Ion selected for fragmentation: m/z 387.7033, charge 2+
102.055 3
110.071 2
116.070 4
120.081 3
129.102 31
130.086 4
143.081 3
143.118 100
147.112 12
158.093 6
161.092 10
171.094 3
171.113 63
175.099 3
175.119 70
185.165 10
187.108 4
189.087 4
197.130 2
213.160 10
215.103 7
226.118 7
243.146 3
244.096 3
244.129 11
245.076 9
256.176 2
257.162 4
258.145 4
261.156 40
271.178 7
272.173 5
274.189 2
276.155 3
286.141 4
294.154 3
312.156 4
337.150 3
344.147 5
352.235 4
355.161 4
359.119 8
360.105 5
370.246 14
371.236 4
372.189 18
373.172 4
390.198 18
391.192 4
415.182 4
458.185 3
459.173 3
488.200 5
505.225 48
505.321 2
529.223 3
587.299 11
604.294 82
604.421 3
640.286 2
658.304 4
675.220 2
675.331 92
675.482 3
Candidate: VAVDENK
Confidence: 99%
Next best: none found
Mods: none
Elemental formula: C32H55N9O13
Explained intensity: 71%
Cleavages seen: 6 of 6
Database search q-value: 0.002
Source protein: Augurin (ECRG4, Q9H1Z8)
Protein's organism: Homo sapiens
Measured neutral mass: 773.392 Da
Order not fixed by the main ion series: none
Fragment annotation:
102.055: immonium E
129.102: y1-H2O
130.086: y1-NH3
143.118: a2
147.112: y1
171.113: b2
187.108: internal VD-CO
215.103: internal VD
243.146: y2-H2O
244.129: y2-NH3
245.076: internal DE
261.156: y2
286.141: internal AVD
344.147: internal VDE
359.119: internal DEN
372.189: y3-H2O
373.172: y3-NH3
390.198: y3
415.182: internal AVDE
458.185: internal VDEN
488.200: y4-NH3
505.225: y4
604.294: y5
658.304: y6-NH3
675.331: y6

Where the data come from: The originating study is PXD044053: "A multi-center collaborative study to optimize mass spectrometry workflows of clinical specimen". Organism(s): Homo sapiens. Enzyme: trypsin. Fragmentation used: HCD.